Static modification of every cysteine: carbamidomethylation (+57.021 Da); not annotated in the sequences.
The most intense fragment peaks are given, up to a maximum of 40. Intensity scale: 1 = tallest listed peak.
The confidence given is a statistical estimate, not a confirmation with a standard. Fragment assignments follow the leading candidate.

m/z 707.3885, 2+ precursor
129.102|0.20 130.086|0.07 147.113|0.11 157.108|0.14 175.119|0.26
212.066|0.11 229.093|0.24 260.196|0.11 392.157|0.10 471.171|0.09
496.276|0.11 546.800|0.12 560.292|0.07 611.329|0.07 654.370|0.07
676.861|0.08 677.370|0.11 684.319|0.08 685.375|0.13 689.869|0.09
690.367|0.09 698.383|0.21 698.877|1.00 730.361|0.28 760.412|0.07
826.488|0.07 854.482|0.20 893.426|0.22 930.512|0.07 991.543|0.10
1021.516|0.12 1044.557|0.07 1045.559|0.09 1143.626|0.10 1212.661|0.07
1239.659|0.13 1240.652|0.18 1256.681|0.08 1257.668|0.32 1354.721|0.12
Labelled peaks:
y1	175.12
y4	560.29
y6	760.41
y8	930.51
y9	1044.56
y10	1143.63
y11	1257.67
b6	654.37
b8	854.48
b9	991.54
b9++	496.28
b10++	546.80
b11	1239.66
y1-H2O	157.11
y11-NH3	1240.65
b11-H2O++	611.33
a8	826.49
p-H2O++	698.38
p-NH3++	698.88
y9 13C	1045.56
Best hit: RNVNAVSLHTFR (0.99)
Monoisotopic mass: 1412.7637 Da | Precursor error: -0.9 ppm | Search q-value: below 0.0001 | Organism: Flavobacterium johnsoniae | Observed mass: 1412.762 Da | Order taken from the database: A5-V6, S7-L8

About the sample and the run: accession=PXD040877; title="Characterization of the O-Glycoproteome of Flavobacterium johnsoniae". Sample origin: Flavobacterium johnsoniae UW101. Sample details: strain: UW101; extract: SDS-PAGE gel bands, trypsin digest. The sample was digested using trypsin. MS used: Orbitrap Fusion Lumos.